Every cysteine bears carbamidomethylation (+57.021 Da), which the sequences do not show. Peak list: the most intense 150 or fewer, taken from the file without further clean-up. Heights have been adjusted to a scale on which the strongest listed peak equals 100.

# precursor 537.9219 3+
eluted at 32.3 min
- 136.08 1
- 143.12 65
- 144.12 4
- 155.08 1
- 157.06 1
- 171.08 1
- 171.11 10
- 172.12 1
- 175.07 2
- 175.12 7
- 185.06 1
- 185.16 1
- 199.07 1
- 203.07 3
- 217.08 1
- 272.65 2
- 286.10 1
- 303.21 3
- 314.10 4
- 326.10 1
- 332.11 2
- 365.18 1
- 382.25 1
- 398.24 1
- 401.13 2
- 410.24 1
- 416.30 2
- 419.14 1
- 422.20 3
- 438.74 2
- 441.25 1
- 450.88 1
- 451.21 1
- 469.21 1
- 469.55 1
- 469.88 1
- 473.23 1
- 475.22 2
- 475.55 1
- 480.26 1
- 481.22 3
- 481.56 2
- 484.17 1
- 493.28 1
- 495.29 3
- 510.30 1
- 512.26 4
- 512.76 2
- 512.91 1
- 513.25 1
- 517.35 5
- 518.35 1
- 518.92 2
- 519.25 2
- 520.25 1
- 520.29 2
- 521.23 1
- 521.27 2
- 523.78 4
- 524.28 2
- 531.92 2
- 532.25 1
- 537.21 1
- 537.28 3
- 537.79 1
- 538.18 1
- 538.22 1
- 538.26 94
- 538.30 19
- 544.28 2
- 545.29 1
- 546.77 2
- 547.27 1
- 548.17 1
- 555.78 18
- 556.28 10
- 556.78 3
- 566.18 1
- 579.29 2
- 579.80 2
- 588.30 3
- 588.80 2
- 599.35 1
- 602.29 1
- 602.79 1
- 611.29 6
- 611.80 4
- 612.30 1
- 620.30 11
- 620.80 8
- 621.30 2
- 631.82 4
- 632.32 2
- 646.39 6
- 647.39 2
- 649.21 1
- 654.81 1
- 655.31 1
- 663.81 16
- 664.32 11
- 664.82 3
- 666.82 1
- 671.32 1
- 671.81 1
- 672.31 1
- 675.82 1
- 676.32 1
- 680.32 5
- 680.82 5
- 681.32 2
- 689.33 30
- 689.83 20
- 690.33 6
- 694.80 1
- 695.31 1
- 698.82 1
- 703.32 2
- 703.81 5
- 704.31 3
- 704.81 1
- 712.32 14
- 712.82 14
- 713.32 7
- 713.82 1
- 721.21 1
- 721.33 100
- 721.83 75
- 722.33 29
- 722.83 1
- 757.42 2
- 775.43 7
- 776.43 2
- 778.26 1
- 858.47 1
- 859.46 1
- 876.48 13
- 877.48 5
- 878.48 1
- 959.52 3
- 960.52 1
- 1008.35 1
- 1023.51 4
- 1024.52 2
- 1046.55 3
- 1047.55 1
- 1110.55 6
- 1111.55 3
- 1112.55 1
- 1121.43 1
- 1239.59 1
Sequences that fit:
#1 GLN(deam)SESM(ox)TEETLKR (prob. 99%)
Molecular formula: C64H110N18O28S
Monoisotopic mass: 1610.7458 Da
Precursor mass error: -1.2 ppm
Intensity explained: 75%
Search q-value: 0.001
Precursor neutral mass: 1610.744 Da
Order not shown by the fragments: none
Peak labels: 143.12: a2, 144.12: a2 isotope, 171.11: b2, 172.12: b2 isotope, 175.07: int(N(deam)S-CO), 175.12: y1, 185.06: int(N(deam)S-H2O), 199.07: int(SE-H2O), 203.07: int(N(deam)S), 217.08: int(SE), 303.21: y2, 314.10: int(N(deam)SE-H2O), 332.11: int(N(deam)SE), 416.30: y3, 419.14: int(N(deam)SES), 438.74: y7 2+, 480.26: y8-CH4SO 2+, 481.22: y12 3+, 481.56: y12 3+ isotope, 512.26: y8 2+, 512.76: y8 2+ isotope, 517.35: y4, 518.35: y4 isotope, 518.92: y13 3+, 519.25: y13 3+ isotope, 523.78: y9-CH4SO 2+, 524.28: y9-CH4SO 2+ isotope, 531.92: p-H2O 3+, 532.25: p-H2O 3+ isotope, 546.77: y9-H2O 2+, 547.27: y9-H2O 2+ isotope, 555.78: y9 2+, 556.28: y9 2+ isotope, 556.78: y9 2+ 2nd isotope, 588.30: y10-CH4SO 2+, 588.80: y10-CH4SO 2+ isotope, 611.29: y10-H2O 2+, 611.80: y10-H2O 2+ isotope, 612.30: y10-H2O 2+ 2nd isotope, 620.30: y10 2+, 620.80: y10 2+ isotope, 621.30: y10 2+ 2nd isotope, 631.82: y11-CH4SO 2+, 632.32: y11-CH4SO 2+ isotope, 646.39: y5, 647.39: y5 isotope, 654.81: y11-H2O 2+, 655.31: y11-H2O 2+ isotope, 663.81: y11 2+, 664.32: y11 2+ isotope, 664.82: y11 2+ 2nd isotope, 689.33: y12-CH4SO 2+, 689.83: y12-CH4SO 2+ isotope, 690.33: y12-CH4SO 2+ 2nd isotope, 712.32: y12-H2O 2+, 712.82: y12-H2O 2+ isotope, 713.32: y12-H2O 2+ 2nd isotope, 713.82: y12-H2O 2+ 3rd isotope, 721.33: y12 2+, 721.83: y12 2+ isotope, 722.33: y12 2+ 2nd isotope, 722.83: y12 2+ 3rd isotope, 757.42: y6-H2O, 775.43: y6, 776.43: y6 isotope, 858.47: y7-H2O, 859.46: y7-H2O isotope, 876.48: y7, 877.48: y7 isotope, 878.48: y7 2nd isotope, 959.52: y8-CH4SO, 960.52: y8-CH4SO isotope, 1023.51: y8, 1024.52: y8 isotope, 1046.55: y9-CH4SO, 1047.55: y9-CH4SO isotope, 1110.55: y9, 1111.55: y9 isotope, 1112.55: y9 2nd isotope, 1239.59: y10

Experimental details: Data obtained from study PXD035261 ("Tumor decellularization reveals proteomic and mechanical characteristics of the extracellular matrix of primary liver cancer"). This one is from Homo sapiens. Digestion was done with trypsin. The instrument in this experiment was Orbitrap Fusion Lumos; ions were fragmented by HCD.